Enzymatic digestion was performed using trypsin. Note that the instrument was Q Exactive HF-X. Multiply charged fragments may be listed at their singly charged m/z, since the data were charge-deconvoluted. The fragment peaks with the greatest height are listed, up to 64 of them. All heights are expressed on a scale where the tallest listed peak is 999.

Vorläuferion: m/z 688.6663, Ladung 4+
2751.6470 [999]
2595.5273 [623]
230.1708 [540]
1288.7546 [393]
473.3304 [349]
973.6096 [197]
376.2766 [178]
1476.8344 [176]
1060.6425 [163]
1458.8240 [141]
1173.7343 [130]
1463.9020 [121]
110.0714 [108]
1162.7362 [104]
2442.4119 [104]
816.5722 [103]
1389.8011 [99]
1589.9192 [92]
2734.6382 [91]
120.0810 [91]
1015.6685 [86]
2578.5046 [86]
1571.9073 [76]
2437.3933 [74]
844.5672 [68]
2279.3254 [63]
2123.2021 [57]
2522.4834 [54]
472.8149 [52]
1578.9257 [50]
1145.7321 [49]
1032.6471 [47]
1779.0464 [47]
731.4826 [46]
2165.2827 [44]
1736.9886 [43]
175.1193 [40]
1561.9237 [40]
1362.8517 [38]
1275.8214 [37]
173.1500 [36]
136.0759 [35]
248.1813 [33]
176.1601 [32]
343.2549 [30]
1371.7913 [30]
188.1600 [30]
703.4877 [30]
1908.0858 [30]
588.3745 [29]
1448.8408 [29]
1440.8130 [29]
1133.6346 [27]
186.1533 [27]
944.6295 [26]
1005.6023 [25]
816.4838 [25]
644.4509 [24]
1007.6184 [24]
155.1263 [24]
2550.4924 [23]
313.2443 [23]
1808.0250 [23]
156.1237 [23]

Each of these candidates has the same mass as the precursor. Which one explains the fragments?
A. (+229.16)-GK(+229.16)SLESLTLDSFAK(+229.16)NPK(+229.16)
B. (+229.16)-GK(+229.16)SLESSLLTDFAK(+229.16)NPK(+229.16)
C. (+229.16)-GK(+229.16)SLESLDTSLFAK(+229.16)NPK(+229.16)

(+229.16)-GK(+229.16)SLESLDTSLFAK(+229.16)NPK(+229.16), listed as C.

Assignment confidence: 99%
Assigned peaks:
- imm F, 120.0810
- whole tag, 230.1708
- y1, 376.2766
- y4^2, 472.8149
- y2, 473.3304
- b2, 644.4509
- a3, 703.4877
- b3, 731.4826
- a4, 816.5722
- b4, 844.5672
- y4, 944.6295
- b5, 973.6096
- y5, 1015.6685
- a6, 1032.6471
- b6, 1060.6425
- a7, 1145.7321
- y6, 1162.7362
- b7, 1173.7343
- y7, 1275.8214
- b8, 1288.7546
- y8, 1362.8517
- b9-18, 1371.7913
- b9, 1389.8011
- a10, 1448.8408
- b10-18, 1458.8240
- y9, 1463.9020
- b10, 1476.8344
- a11, 1561.9237
- b11-18, 1571.9073
- y10, 1578.9257
- b11, 1589.9192
- b12, 1736.9886
- y12, 1779.0464
- b13, 1808.0250
- y13, 1908.0858
- b14, 2165.2827
- b15, 2279.3254
- parent, 2751.6470